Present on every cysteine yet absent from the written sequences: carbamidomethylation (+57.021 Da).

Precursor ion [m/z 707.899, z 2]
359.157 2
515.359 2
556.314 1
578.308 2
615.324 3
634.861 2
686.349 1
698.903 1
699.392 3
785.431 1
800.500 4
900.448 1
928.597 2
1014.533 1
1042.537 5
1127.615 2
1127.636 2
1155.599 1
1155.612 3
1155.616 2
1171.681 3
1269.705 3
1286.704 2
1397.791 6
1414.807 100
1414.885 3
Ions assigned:
ion	m/z
y5	515.36
y8 +AVD	800.50
y9 +K	928.60
y11 +DQ	1171.68
y12 +D	1286.70
b3 +KDD	359.16
b5 +QK	615.32
b6 +A	686.35
b7 +V	785.43
b8 +D	900.45
b10 +AA	1042.54
b11 +L	1155.60
b11++	578.31
b12++ +I	634.86
a10	1014.53
a11	1127.62
prec-H2O++	698.90
prec-NH3++	699.39
prec	1414.81
ID: KDDQKAVDAALIK
Est. probability: 99%
Other possibilities: none in contention
Elemental formula: C61H107N17O21; Share of listed intensity explained: 87%; Precursor neutral mass: 1413.783 Da; Stretches of unproven order: none

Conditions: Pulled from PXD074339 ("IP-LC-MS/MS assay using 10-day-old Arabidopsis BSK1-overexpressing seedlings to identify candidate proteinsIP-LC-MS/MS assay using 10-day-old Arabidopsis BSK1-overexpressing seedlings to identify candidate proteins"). Sample organism: Arabidopsis thaliana. Experimental condition: material: seedlings; time: 10 days; extract: anti-GFP immunoprecipitation. Digest: trypsin. Instrument: timsTOF Pro (fragmentation by CID).